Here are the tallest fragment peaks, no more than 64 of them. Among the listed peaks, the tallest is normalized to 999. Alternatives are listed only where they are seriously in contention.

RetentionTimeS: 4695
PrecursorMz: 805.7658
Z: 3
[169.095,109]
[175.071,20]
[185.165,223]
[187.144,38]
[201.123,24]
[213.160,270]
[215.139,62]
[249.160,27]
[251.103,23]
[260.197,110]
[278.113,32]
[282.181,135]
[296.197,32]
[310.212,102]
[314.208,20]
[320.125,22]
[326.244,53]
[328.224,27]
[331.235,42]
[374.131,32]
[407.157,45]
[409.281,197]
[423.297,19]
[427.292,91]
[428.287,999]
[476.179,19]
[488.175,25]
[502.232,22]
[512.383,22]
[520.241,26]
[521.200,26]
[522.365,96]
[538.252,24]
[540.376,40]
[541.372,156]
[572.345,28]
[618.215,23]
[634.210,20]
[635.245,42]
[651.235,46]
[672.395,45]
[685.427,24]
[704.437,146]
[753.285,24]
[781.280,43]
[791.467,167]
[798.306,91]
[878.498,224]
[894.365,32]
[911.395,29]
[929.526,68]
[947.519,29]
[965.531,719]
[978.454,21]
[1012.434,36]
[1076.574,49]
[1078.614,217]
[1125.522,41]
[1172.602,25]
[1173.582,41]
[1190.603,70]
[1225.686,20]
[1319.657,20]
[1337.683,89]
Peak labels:
* 260.197 = y2
* 331.235 = y3
* 428.287 = y4
* 541.372 = y5
* 704.437 = y6
* 791.467 = y7
* 878.498 = y8
* 965.531 = y9
* 1078.614 = y10
* 1225.686 = y11
* 213.160 = b2
* 326.244 = b3
* 427.292 = b4
* 540.376 = b5
* 1190.603 = b11
* 1337.683 = b12
* 314.208 = y3-NH3
* 947.519 = y9-H2O
* 409.281 = b4-H2O
* 522.365 = b5-H2O
* 685.427 = b6-H2O
* 1172.602 = b11-H2O
* 1173.582 = b11-NH3
* 1319.657 = b12-H2O
* 185.165 = a2
* 512.383 = a5
* 175.071 = internal-SS
* 187.144 = internal-LT-CO
* 201.123 = internal-LS
* 215.139 = internal-LT
* 251.103 = internal-SY
* 278.113 = internal-YN
* 282.181 = internal-LPA
* 310.212 = internal-LLT-H2O
* 328.224 = internal-LLT
* 374.131 = internal-NSGD
Best candidate: VLLTIYNSGDNFLSSSYLPALK
ID confidence: 99%
Not ruled out: none
Formula: C112H175N25O34; Monoisotopic mass: 2414.2733 Da; Precursor mass error: +0.9 ppm; Explained intensity: 82%; Cleavages seen: 14 of 21; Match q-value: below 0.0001

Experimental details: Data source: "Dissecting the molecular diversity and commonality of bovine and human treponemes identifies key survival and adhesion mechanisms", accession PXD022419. The sample: organism: Treponema phagedenis; material: cell pellet. Proteins were proteolysed with trypsin. Data acquired on Q Exactive.